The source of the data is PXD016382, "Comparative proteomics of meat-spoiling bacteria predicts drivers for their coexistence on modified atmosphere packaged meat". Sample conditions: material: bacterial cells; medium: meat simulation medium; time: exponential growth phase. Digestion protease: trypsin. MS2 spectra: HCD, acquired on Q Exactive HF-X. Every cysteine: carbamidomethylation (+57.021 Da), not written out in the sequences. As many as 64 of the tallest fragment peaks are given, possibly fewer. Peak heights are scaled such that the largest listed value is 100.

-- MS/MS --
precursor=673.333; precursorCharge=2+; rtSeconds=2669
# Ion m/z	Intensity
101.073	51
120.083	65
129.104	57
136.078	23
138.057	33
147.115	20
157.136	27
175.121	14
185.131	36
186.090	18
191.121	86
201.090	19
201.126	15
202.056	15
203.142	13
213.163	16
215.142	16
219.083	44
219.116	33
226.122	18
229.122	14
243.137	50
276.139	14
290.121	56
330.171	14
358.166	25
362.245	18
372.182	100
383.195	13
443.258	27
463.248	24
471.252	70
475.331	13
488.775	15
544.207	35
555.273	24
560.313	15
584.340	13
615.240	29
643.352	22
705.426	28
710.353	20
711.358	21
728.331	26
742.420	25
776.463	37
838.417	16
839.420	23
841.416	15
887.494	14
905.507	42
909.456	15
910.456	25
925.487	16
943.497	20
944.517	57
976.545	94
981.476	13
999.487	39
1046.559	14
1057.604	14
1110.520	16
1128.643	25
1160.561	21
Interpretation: AFQGTLLAHTDGD
Chance of being right: 99%
Competing matches: n/a
PTMs: none
Calculated mass: 1344.6310 Da
Bond coverage: 6 of 12
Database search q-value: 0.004
Precursor neutral mass: 1344.651 Da
Peptide ends: one end was not made by the enzyme
Peak labels:
101.07 Imm-Q
120.08 Imm-F
191.12 a2
219.12 b2
544.21 y5
555.27 y11-H2O 2+
615.24 y6
728.33 y7
841.42 y8
981.48 y10-H2O
999.49 y10
1110.52 y11-NH3